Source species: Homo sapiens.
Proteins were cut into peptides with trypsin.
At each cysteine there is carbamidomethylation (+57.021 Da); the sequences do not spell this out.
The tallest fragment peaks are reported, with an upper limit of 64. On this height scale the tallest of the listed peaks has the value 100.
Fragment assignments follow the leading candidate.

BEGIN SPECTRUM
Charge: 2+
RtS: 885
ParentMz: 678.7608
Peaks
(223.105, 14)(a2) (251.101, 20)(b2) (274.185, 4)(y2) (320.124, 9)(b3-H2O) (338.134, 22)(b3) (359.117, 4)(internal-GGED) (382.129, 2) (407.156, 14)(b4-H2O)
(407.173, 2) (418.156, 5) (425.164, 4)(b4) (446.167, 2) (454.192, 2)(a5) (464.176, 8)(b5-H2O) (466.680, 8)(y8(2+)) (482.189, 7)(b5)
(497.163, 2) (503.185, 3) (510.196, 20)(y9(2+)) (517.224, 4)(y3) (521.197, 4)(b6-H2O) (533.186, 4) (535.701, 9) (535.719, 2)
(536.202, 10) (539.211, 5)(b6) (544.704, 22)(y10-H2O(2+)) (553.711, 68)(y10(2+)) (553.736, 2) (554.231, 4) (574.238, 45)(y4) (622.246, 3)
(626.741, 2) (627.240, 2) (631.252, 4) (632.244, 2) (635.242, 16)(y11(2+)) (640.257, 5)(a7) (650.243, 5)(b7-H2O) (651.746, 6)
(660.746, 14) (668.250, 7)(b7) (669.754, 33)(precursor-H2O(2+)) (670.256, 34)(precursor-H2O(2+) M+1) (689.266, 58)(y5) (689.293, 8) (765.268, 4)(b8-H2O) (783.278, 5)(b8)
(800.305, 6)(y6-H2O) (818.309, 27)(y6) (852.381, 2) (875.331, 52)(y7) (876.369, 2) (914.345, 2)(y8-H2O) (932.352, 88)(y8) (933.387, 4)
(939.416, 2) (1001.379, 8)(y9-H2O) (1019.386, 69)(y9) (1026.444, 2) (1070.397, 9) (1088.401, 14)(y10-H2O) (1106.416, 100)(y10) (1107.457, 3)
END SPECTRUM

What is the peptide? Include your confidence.
SYSSGGEDGY[Phospho]VR
Confidence: 99%

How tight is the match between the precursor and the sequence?
Compared with the calculated m/z (678.7588), the error amounts to +2.9 ppm.